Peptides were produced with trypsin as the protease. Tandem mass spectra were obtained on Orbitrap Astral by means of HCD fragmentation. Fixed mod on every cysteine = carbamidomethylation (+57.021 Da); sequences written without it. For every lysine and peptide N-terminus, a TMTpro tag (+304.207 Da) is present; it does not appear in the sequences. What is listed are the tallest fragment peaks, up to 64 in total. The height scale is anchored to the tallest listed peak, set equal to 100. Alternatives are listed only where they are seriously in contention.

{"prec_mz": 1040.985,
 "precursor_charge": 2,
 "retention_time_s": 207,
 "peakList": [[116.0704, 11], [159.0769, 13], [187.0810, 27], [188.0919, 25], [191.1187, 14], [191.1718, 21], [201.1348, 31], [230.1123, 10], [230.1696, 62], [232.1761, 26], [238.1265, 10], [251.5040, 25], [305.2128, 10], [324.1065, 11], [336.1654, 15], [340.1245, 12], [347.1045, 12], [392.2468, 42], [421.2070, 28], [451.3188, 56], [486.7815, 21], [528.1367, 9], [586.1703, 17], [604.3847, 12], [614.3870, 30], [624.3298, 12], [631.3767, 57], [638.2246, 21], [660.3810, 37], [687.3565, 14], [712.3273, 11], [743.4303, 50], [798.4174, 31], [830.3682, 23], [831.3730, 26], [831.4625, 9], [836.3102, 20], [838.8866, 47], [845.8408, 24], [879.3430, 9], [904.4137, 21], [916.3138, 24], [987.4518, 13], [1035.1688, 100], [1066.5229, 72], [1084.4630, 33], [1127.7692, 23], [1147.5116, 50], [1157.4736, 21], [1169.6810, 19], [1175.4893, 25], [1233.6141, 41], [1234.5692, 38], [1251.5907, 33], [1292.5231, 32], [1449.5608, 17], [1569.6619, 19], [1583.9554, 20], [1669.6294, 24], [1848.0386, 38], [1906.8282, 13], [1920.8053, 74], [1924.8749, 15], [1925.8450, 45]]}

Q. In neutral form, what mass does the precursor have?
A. The neutral mass is 2079.955 Da, from (m/z − 1.00728) × 2.

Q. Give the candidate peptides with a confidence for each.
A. SCYDGQCYEYK [99%]

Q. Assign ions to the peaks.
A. y1 451.3188, y2 614.3870, y3 743.4303, y5 1066.5229, y7 1251.5907, b1 392.2468, b4 830.3682, b7 1175.4893, y7-17 1234.5692, b7-18 1157.4736, b9-18 1449.5608, a3 687.3565, cleaved tag 305.2128